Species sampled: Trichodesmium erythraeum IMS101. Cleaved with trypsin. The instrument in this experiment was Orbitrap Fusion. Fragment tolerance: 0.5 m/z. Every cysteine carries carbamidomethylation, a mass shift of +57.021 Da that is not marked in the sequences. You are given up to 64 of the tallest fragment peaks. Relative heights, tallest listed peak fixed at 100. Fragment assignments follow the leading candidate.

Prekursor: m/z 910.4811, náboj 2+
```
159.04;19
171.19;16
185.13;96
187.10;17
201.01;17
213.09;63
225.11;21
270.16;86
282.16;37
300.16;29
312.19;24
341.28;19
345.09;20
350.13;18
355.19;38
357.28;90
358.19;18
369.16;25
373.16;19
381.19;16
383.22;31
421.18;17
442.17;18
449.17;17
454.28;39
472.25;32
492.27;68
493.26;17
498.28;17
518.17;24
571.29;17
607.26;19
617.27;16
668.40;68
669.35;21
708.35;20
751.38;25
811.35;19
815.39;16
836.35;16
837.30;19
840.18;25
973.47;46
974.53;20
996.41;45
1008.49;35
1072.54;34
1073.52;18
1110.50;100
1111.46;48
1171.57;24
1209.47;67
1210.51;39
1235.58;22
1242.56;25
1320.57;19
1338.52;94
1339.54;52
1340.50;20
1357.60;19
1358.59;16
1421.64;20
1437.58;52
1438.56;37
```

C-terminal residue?
It is lysine (K).

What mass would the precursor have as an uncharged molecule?
Using (m/z − 1.00728) × 2, the mass is 1818.948 Da.

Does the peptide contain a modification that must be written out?
Yes, this peptide has oxidation on M11.

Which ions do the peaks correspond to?
185.13 a(2), 213.09 b(2), 282.16 b(3)-H2O, 300.16 b(3), 357.28 y(3), 358.19 y(3)+i, 381.19 b(4)-H2O, 454.28 y(4)-H2O, 472.25 y(4), 571.29 y(5), 668.40 y(6), 669.35 y(6)+i, 815.39 y(7), 973.47 y(9), 974.53 y(9)+i, 1072.54 y(10), 1073.52 y(10)+i, 1235.58 y(11), 1421.64 y(13)

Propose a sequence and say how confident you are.
VISVDAYVSAM(+15.99)PVDPLK [99%]

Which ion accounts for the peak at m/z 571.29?
m/z 571.29 is assigned as y(5), that is, the last 5 residues (VDPLK), charge 1+.

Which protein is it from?
Phytoene dehydrogenase (Tery_4011, Q10XJ3), residues 263 to 279.